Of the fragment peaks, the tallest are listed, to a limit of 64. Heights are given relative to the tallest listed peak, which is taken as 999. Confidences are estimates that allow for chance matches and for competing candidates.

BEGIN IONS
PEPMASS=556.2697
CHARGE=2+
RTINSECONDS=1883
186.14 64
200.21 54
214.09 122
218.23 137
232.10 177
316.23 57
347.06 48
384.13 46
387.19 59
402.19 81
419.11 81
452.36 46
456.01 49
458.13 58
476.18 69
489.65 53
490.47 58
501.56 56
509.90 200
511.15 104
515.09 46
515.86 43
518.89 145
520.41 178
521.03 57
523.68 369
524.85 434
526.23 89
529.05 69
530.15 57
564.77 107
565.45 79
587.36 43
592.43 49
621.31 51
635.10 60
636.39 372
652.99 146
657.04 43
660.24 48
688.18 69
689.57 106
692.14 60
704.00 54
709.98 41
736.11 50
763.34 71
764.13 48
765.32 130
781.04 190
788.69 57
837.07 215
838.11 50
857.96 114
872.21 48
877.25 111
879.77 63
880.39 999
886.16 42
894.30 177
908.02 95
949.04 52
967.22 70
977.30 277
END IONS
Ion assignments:
| m/z | ion |
|---|---|
| 218.23 | y2 |
| 402.19 | y4 |
| 636.39 | y6 |
| 765.32 | y7 |
| 880.39 | y8 |
| 232.10 | b2 |
| 347.06 | b3 |
| 476.18 | b4 |
| 894.30 | b8 |
| 384.13 | y4-H2O |
| 214.09 | b2-H2O |
| 458.13 | b4-H2O |
| 529.05 | b5-H2O |
| 692.14 | b6-H2O |
Peptide candidates:
1. (cam)-SSDEAYAIAK, probability 0.55
2. something unlisted, probability 0.45
Neutral mass: 1110.525 Da

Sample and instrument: Sample organism: Mus musculus. The sample was digested using trypsin. Fragment spectra were generated by CID and measured on LTQ Orbitrap Discovery. Fragment m/z values are accurate only to about 0.5.